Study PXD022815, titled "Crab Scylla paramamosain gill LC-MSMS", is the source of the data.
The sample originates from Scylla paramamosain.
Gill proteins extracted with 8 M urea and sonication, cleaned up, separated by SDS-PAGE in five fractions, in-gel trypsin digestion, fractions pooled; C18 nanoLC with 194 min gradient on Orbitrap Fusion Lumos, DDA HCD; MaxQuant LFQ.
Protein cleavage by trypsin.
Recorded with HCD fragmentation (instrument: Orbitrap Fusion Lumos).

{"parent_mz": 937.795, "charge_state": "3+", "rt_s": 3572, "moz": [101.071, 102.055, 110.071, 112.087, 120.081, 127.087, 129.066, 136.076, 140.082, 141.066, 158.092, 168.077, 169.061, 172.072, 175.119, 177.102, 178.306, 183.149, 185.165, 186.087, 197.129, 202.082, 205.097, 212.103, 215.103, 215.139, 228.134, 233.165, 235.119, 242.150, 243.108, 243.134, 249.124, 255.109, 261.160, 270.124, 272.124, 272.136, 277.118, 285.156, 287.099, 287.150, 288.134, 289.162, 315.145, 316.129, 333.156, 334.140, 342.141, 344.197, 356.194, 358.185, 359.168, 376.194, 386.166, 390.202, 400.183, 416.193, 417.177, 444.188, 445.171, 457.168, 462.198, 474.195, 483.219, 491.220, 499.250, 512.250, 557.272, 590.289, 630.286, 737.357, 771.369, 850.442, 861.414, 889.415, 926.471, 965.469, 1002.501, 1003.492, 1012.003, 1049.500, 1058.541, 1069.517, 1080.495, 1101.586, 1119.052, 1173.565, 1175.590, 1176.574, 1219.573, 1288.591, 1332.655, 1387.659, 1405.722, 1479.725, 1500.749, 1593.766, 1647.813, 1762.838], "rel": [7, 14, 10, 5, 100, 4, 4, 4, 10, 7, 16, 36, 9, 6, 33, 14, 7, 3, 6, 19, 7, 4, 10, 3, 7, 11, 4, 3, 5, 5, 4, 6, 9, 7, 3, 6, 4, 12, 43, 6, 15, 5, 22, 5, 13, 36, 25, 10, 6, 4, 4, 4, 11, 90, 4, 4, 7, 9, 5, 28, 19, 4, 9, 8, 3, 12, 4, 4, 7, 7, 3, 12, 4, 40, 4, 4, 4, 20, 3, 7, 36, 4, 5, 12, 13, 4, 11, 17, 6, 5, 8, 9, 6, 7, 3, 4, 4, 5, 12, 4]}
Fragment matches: {"175.119": "y1", "289.162": "y2", "376.194": "y3", "491.220": "y4", "590.289": "y5", "737.357": "y6", "850.442": "y7", "965.469": "y8", "1080.495": "y9", "926.471": "y15^2", "1012.003": "y17^2", "1069.517": "y18^2", "1119.052": "y19^2", "1175.590": "y20^2", "186.087": "b2", "333.156": "b3", "462.198": "b4", "272.136": "y2-17", "358.185": "y3-18", "359.168": "y3-17", "474.195": "y4-17", "1219.573": "y10-17", "1332.655": "y11-17", "1479.725": "y12-17", "1593.766": "y13-17", "861.414": "y14-17^2", "1003.492": "y17-17^2", "168.077": "b2-18", "169.061": "b2-17", "315.145": "b3-18", "316.129": "b3-17", "444.188": "b4-18", "445.171": "b4-17", "557.272": "b5-18", "771.369": "b7-18", "101.071": "a1", "158.092": "a2", "172.072": "int(GN)", "177.102": "int(GF-28)", "202.082": "int(SN)", "205.097": "int(GF)", "215.103": "int(VD)", "215.139": "int(EI-28)", "228.134": "int(NL)", "233.165": "int(FI-28)", "242.150": "int(LQ)", "243.108": "int(QN)", "243.134": "int(EI)", "249.124": "int(FE-28)", "261.160": "int(FI)", "272.124": "int(VDG)", "277.118": "int(FE)", "285.156": "int(GNL)", "287.099": "int(DGN)", "334.140": "int(GFE)", "356.194": "int(NLQ)", "386.166": "int(VDGN)", "390.202": "int(FEI)", "400.183": "int(DGNL)", "102.055": "imm E", "112.087": "imm R-17", "120.081": "imm F"}
Peptide call: QGFEIVDGNLQNFIRDDLFVDSNR (very strong)
Modifications: none | Elemental formula: C123H187N35O41 | Calculated monoisotopic mass: 2810.3624 Da | Intensity explained: 79% | Backbone bonds with an ion: 16 of 23 | Source protein: Basement membrane-specific heparan sulfate proteoglycan core protein (O3P69_003490, A0AAW0UMJ9)